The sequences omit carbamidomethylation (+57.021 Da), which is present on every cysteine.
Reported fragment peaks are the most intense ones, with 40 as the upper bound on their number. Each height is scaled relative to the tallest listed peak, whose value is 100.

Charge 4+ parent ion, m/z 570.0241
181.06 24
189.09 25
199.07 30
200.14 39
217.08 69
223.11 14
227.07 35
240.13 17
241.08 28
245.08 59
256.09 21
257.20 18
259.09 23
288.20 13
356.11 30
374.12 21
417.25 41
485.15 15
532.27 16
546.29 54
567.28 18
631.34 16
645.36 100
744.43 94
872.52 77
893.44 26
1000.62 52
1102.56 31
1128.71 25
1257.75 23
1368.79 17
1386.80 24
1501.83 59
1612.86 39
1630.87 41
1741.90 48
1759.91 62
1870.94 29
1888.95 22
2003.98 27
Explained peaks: y5 (645.36), y6 (744.43), y7 (872.52), internal SE (217.08), y14 (1759.91), internal ED (245.08), y12 (1501.83), y4 (546.29), y8 (1000.62), y14-18 (1741.90), y13 (1630.87), y3 (417.25), y13-18 (1612.86), internal ED-18 (227.07), internal EDE-18 (356.11), internal SE-18 (199.07), y15-18 (1870.94), internal EE-18 (241.08), y16 (2003.98), internal SE-28 (189.09), y9 (1128.71), y11 (1386.80), internal EE (259.09), y10 (1257.75), y15 (1888.95), internal EDE (374.12), b3-18 (256.09), internal KK (257.20), y11-18 (1368.79), y2 (288.20)
Best hit: GSEDEEEDEEKKKVVEERL, 99%
Modified residues: none
Theoretical neutral mass: 2276.0656 Da
Error: +0.8 ppm
Share of listed intensity explained: 85%
Bonds covered: 15 of 18
Protein match: Probable elongation factor 1-beta/1-delta 2 (eef-1B.2, Q9U2H9)
Measured neutral mass: 2276.067 Da
Order not fixed by the main ion series: G1-E3, R18-L19

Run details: Organism of origin: Caenorhabditis elegans. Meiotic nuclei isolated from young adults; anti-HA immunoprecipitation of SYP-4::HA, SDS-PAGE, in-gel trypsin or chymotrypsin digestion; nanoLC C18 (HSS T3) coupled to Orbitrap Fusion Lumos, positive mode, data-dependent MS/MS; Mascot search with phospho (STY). Sample conditions: strain: syp-4::ha(ie29); gfp::cosa-1(meIs8); genotype: HA-tagged SYP-4, GFP-tagged COSA-1; material: meiotic nuclei from germline; time: young adult (48 hours after L1); medium: peptone-enriched nematode growth medium with E. coli OP50; treatment: bait: anti-HA antibody (SYP-4::HA); extract: anti-HA immunoprecipitation, in-gel digestion. enzyme=chymotrypsin.